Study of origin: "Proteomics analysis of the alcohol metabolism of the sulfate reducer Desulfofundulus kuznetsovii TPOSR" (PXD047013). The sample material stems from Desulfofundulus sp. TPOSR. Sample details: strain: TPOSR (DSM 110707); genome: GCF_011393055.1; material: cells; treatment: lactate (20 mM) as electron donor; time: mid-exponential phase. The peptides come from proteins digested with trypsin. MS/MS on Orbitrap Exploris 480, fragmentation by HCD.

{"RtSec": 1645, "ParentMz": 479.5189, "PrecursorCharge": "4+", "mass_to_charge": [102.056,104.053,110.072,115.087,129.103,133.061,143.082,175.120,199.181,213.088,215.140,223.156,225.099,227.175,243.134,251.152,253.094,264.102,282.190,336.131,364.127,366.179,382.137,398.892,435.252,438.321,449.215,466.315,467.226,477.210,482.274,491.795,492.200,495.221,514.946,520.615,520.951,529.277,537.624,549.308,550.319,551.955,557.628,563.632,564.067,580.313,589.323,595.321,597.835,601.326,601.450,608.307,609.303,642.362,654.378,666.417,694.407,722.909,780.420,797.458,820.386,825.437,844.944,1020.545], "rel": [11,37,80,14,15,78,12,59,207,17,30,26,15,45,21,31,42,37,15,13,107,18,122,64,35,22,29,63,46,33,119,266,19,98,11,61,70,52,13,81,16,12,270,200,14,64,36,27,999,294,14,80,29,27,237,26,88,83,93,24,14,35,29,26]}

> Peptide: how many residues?
A total of 17 residues.

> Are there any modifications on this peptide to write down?
Nope.

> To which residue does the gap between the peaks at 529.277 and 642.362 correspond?
Spacing 113.085 -> leucine or isoleucine (L/I), residue mass 113.084.

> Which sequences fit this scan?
{"IIEDHLPDLARLPAGER": "99%"}

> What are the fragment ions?
175.120: y1 | 529.277: y5 | 642.362: y6 | 435.252: y8++ | 491.795: y9++ | 549.308: y10++ | 597.835: y11++ | 398.892: y11+++ | 654.378: y12++ | 722.909: y13++ | 482.274: y13+++ | 780.420: y14++ | 520.615: y14+++ | 844.944: y15++ | 563.632: y15+++ | 601.326: y16+++ | 227.175: b2 | 608.307: b5 | 589.323: y11-NH3++ | 199.181: a2 | 580.313: a5 | 213.088: internal-PD | 215.140: internal-IE-CO | 223.156: internal-HL-CO | 225.099: internal-DH-CO | 243.134: internal-IE | 251.152: internal-HL | 253.094: internal-DH | 364.127: internal-EDH-H2O | 366.179: internal-DHL | 382.137: internal-EDH | 495.221: internal-IEDH | 102.056: imm(E) | 110.072: imm(H) | 520.951: y14+++ iso1

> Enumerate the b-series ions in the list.
b2 and b5.

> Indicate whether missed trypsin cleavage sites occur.
1, on the C-terminal side of R11.

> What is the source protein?
Precorrin-8X methylmutase /cobalt-precorrin 8 methylmutase (SAMN02745219_00947, A0A1M6DKG9, Desulfofundulus thermosubterraneus), residues 17 to 33.